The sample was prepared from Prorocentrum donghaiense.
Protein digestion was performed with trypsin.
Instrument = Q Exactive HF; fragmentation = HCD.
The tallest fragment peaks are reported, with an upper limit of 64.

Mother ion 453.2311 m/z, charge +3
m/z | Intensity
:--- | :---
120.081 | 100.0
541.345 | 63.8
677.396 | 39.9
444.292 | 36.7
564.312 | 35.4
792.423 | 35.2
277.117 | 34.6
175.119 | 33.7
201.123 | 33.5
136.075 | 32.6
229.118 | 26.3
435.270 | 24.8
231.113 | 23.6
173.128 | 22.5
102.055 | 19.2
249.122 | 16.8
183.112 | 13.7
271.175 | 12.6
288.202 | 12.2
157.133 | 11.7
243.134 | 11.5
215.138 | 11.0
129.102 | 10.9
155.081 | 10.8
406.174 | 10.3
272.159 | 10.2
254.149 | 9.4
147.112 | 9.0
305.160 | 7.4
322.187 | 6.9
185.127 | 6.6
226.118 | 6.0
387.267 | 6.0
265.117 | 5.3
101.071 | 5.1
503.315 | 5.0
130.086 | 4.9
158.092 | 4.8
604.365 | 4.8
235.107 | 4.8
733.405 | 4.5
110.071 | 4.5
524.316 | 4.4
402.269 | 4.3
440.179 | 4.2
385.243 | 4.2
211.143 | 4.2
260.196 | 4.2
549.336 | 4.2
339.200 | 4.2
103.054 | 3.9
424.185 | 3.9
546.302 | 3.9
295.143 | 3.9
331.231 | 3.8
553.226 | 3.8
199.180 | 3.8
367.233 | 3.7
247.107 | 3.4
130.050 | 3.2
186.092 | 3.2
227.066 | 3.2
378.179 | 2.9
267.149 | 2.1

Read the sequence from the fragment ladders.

Charge 3+ and m/z 453.2311 put the neutral mass of the precursor at 1356.671 Da.

y series, reading in from the C-terminus, initial value water plus a proton (19.018):
y1 175.119: +156.101 = R
y2 288.202: +113.083 = L/I
y3 387.267: +99.065 = V
y4 444.292: +57.025 = G
y5 541.345: +97.053 = P
From the end of the y ladder to the whole peptide (MH+): 816.33 = a gap, not read here

b ladder, starting at 1.007 for a proton, read from the N-terminus:
b2 277.117: +276.110 = possibly E + F (order not shown)
b3 424.185: +147.068 = F
b4 553.226: +129.041 = E

Given the precursor mass, the b ion at 553.226 and the y ion at 541.345 break bonds that are 264.12 apart: possibly T + Y (order not shown)

So far the sequence reads <276.110>FE<264.12>PGVLR, with masses in place of the unread parts. L is written for L/I.

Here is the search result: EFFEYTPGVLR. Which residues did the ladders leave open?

EF weighs 276.111, for the gap of 276.110.
YT weighs 264.111, for the gap of 264.12.
Peptide mass: 1356.671 Da (calculated).

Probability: 99%
What each peak is: a(1) = 102.06; F immonium = 120.08; Y immonium = 136.08; PG internal = 155.08; y(1)-17 = 158.09; y(1) = 175.12; YT-18 internal = 247.11; a(2) = 249.12; PGV internal = 254.15; YT internal = 265.12; FF-28 internal = 267.15; y(5)(2+) = 271.18; b(2) = 277.12; y(2) = 288.20; FF internal = 295.14; PGVL internal = 367.23; y(3) = 387.27; b(3)-18 = 406.17; b(3) = 424.19; FEY internal = 440.18; y(4) = 444.29; y(5)-17 = 524.32; y(5) = 541.35; b(4) = 553.23